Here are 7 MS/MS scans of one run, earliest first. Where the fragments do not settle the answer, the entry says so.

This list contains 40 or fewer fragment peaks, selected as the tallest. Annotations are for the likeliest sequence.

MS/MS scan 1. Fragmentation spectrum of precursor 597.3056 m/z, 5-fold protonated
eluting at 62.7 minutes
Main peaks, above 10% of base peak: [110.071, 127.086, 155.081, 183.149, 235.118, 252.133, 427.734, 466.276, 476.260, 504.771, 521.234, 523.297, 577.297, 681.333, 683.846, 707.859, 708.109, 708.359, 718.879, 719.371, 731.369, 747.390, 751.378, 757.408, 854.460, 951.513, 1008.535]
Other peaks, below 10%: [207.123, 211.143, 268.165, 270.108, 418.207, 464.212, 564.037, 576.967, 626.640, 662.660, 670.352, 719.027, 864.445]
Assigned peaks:
- y4, 466.276
- y5, 523.297
- y7, 757.408
- y8, 854.460
- y8(2+), 427.734
- y9, 951.513
- y9(2+), 476.260
- y10, 1008.535
- y10(2+), 504.771
- y13(2+), 670.352
- y14(2+), 718.879
- y15(2+), 747.390
- y17(2+), 864.445
- y20(3+), 681.333
- y21(3+), 719.027
- y22(3+), 751.378
- b2, 155.081
- b3, 252.133
- b5, 464.212
- b6, 521.234
- b8, 731.369
- a2, 127.086
- internal PL-CO, 183.149
- internal PH-CO, 207.123
- internal PL, 211.143
- internal PH, 235.118
- internal GPL, 268.165
- internal PDG, 270.108
- internal PPDGPL, 577.297
- imm(H), 110.071
Candidate peptides: {"GPPPDGPLPLGPC(cam)PHGPPPHGPPPHGPPPR": "99%"}
Intensity explained: 79%; Cleavages seen: 17 of 29; Protein: Histidine-rich glycoprotein (hrg, A0A915VF08); Taxon: Equus caballus; Precursor neutral mass: 2981.492 Da; Order not shown by the fragments: G1-P2, P4-D5, P7-L8, G11-C13, P14-H15, P18-H20, P24-H25, P27-R30

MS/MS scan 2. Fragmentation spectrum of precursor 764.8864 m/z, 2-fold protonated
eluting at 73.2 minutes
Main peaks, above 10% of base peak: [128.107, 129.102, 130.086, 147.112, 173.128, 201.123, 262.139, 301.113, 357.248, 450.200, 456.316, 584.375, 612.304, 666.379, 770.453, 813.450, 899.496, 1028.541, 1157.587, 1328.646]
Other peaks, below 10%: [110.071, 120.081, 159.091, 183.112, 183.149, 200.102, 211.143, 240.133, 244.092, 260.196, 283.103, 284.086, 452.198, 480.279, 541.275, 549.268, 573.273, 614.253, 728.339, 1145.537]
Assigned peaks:
- y1, 147.112
- y2, 260.196
- y3, 357.248
- y4, 456.316
- y5, 584.375
- y6, 770.453
- y7, 899.496
- y8, 1028.541
- y9, 1157.587
- y11, 1328.646
- b2, 201.123
- y1-H2O, 129.102
- y1-NH3, 130.086
- b2-H2O, 183.112
- b3-H2O, 240.133
- a2, 173.128
- internal PL-CO, 183.149
- internal PL, 211.143
- internal NE, 244.092
- internal GNE-H2O, 283.103
- internal GNE, 301.113
- imm(W), 159.091
Candidate peptides: {"VTGNEEEWQVPLK": "99%"}
Intensity explained: 69%; Cleavages seen: 10 of 12; Precursor neutral mass: 1527.758 Da; Order not shown by the fragments: V1-T2, G3-N4

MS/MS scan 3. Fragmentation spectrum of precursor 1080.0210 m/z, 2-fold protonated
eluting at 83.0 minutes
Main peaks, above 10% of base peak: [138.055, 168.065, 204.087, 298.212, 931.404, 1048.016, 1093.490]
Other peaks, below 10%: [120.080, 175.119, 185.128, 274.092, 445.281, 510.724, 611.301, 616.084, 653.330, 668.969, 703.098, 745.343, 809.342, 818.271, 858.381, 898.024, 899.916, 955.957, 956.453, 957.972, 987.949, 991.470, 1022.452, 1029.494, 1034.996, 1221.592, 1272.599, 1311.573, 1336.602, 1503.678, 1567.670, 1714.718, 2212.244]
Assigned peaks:
- y1, 175.119
- y6, 809.342
- y8, 1022.452
- y9, 1093.490
- y10, 1221.592
- y10(2+), 611.301
- y11, 1336.602
- y13, 1567.670
- y15(2+), 931.404
- y16(2+), 987.949
- b2, 185.128
- b3, 298.212
- b4, 445.281
- y6-CH4SO, 745.343
- y9-CH4SO, 1029.494
- y13-CH4SO, 1503.678
- y16-CH4SO(2+), 955.957
- parent-CH4SO(2+), 1048.016
- imm(F), 120.080
- y16-CH4SO(2+) 13C, 956.453
Candidate peptides: {"IALFFC(cam)ADKANVTEEQM(ox)R": "99%"}
Intensity explained: 62%; Cleavages seen: 10 of 17; Protein: Lipocalin/cytosolic fatty-acid binding domain-containing protein (LOC100050100, A0A9L0RPN5); Taxon: Equus caballus; Precursor neutral mass: 2158.027 Da; Order not shown by the fragments: I1-A2, C6-A7, N11-V12, T13-M17

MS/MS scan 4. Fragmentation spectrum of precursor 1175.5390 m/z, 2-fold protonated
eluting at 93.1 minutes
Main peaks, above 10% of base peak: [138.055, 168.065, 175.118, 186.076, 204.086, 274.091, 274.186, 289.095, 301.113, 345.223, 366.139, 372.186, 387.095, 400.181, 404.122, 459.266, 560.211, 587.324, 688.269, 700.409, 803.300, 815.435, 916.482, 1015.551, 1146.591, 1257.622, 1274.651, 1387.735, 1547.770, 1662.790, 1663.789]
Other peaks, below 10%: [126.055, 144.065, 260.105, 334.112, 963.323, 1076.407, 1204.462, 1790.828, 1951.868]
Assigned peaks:
- y1, 175.118
- y2, 274.186
- y3, 345.223
- y4, 459.266
- y5, 587.324
- y6, 700.409
- y7, 815.435
- y8, 916.482
- y9, 1015.551
- y10, 1146.591
- y11, 1274.651
- y12, 1387.735
- y13, 1547.770
- y14, 1662.790
- b4, 301.113
- b5, 400.181
- b6, 560.211
- b7, 688.269
- b8, 803.300
- b9, 963.323
- b10, 1076.407
- b11, 1204.462
- y11-NH3, 1257.622
- a5, 372.186
- internal VC(cam), 260.105
- internal C(cam)Q, 289.095
- internal C(cam)QD, 404.122
- y14 13C, 1663.789
Candidate peptides: {"AGGDVC(cam)QDC(cam)IQMVTDIQNAVR": "99%"}
Intensity explained: 74%; Cleavages seen: 17 of 20; Protein: Prosaposin (PSAP, F6YQM5); Taxon: Equus caballus; Precursor neutral mass: 2349.063 Da; Order not shown by the fragments: A1-D4

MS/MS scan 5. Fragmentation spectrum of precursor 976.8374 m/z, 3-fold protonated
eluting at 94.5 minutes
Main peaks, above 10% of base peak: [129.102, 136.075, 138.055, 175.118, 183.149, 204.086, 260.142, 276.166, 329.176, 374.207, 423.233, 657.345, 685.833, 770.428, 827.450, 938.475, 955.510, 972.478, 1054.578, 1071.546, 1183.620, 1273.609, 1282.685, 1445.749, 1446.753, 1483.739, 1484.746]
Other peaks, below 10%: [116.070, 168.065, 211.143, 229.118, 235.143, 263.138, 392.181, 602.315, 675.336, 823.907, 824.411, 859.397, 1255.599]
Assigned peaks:
- y1, 175.118
- y2, 276.166
- y3, 423.233
- y5, 657.345
- y5(2+), 329.176
- y6, 770.428
- y7, 827.450
- y8, 955.510
- y9, 1054.578
- y10, 1183.620
- y11, 1282.685
- y12, 1445.749
- b2, 260.142
- b7, 859.397
- b8, 972.478
- b9, 1071.546
- b11, 1273.609
- b12(2+), 685.833
- b13, 1483.739
- b14(2+), 823.907
- y8-NH3, 938.475
- b11-H2O, 1255.599
- internal PI-CO, 183.149
- internal PI, 211.143
- internal VE, 229.118
- internal YV-CO, 235.143
- internal YV, 263.138
- internal PIY, 374.207
- internal YVE, 392.181
- internal PIYVE, 602.315
- imm(Y), 136.075
- b14(2+) 13C, 824.411
- y12 13C, 1446.753
- b13 13C, 1484.746
Candidate peptides: {"MKINNEEIVSDPIYVEVQGLPHFTR": "98%"}
Intensity explained: 90%; Cleavages seen: 17 of 24; Protein: Tyrosine-protein kinase Mer (MERTK, F6Y5H9); Taxon: Equus caballus; Precursor neutral mass: 2927.490 Da; Order not shown by the fragments: M1-K2, I3-E7, S10-D11, P21-H22

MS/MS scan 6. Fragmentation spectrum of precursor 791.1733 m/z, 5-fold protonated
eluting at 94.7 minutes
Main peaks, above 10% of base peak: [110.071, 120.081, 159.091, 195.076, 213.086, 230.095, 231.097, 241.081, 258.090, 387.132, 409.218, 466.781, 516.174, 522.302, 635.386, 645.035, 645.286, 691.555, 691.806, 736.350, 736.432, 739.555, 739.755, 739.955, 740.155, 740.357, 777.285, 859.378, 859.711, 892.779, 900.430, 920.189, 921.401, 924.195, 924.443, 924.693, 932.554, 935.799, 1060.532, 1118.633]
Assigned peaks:
- y3, 409.218
- y4, 522.302
- y5, 635.386
- y6, 736.432
- y8, 932.554
- y8(2+), 466.781
- y9, 1118.633
- y23(3+), 892.779
- y32(5+), 739.555
- b4, 516.174
- b2-H2O, 241.081
- a2, 231.097
- internal PC(cam)-CO, 230.095
- internal PC(cam), 258.090
- internal EPC(cam), 387.132
- imm(H), 110.071
- imm(F), 120.081
- imm(W), 159.091
- y32(5+) 13C, 739.755
- y32(5+) 13C2, 739.955
- y32(5+) 13C3, 740.155
Candidate peptides: {"EEPC(cam)EEGGFLQSLHTHQDTQGTSHQWPVTILSFR": "60%"}
Precursor neutral mass: 3950.830 Da

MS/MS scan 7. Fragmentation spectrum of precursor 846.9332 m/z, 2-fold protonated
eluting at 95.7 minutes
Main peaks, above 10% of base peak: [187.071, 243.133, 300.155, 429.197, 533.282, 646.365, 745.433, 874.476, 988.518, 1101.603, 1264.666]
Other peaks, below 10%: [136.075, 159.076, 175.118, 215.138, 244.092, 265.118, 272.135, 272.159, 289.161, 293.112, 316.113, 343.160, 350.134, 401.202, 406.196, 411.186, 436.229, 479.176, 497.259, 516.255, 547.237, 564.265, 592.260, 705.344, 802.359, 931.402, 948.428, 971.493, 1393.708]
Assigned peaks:
- y1, 175.118
- y2, 289.161
- y3, 436.229
- y4, 533.282
- y5, 646.365
- y6, 745.433
- y7, 874.476
- y8, 988.518
- y9, 1101.603
- y10, 1264.666
- y11, 1393.708
- b2, 187.071
- b3, 300.155
- b4, 429.197
- b5, 592.260
- b6, 705.344
- b8, 948.428
- y2-NH3, 272.135
- y4-NH3, 516.255
- y8-NH3, 971.493
- b4-H2O, 411.186
- b7-NH3, 802.359
- b8-NH3, 931.402
- a2, 159.076
- a3, 272.159
- a4, 401.202
- a5, 564.265
- internal EI-CO, 215.138
- internal EI, 243.133
- internal NE, 244.092
- internal EY-CO, 265.118
- internal EY, 293.112
- internal NEV, 343.160
- internal IEY, 406.196
- imm(Y), 136.075
Candidate peptides: {"GEIEYLNEVLPFNR": "99%"}
Intensity explained: 96%; Cleavages seen: 12 of 13; Protein: Selectin L (SELL, F7E0Z9); Taxon: Equus caballus; Precursor neutral mass: 1691.852 Da; Order not shown by the fragments: G1-E2

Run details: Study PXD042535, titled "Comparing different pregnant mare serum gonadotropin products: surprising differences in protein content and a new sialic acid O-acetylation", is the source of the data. This one is from Equus caballus. The study compares the protein composition and the site-specific N-glycosylation of four commercial pregnant mare serum gonadotropin (equine chorionic gonadotropin) products by proteomics. Each product is one run, analysed for protein identification and glycopeptides. The sample: material: pregnant mare serum gonadotropin product; product: company D. For digestion, trypsin was used. Spectra were acquired on Q Exactive.